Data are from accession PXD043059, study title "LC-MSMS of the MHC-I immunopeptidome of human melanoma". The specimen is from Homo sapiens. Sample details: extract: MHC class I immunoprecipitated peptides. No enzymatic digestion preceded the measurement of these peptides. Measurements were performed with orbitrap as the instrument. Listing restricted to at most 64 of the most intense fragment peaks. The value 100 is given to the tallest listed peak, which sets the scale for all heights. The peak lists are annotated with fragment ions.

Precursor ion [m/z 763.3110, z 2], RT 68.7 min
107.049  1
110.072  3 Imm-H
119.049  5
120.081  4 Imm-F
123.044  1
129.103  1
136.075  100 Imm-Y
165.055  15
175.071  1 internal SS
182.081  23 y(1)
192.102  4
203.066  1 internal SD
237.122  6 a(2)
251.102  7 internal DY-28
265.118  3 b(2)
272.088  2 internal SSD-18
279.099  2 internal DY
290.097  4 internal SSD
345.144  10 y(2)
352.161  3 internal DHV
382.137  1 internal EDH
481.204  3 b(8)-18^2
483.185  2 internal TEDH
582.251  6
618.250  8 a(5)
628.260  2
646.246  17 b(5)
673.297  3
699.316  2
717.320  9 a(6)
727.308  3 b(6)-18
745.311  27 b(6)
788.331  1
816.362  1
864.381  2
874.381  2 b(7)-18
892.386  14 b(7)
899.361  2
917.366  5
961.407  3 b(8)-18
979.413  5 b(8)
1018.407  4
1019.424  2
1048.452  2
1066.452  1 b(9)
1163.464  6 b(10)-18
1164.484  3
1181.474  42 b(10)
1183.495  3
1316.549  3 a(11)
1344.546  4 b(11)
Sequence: YTEDHVFSSDYY, 99%
Elemental formula: C70H88N14O25
Backbone bonds with an ion: 8 of 11
Source protein: Ras GTPase-activating protein 3 (RASA3, Q14644)
Residues: 289-300
Protein's organism: Homo sapiens
Precursor neutral mass: 1524.607 Da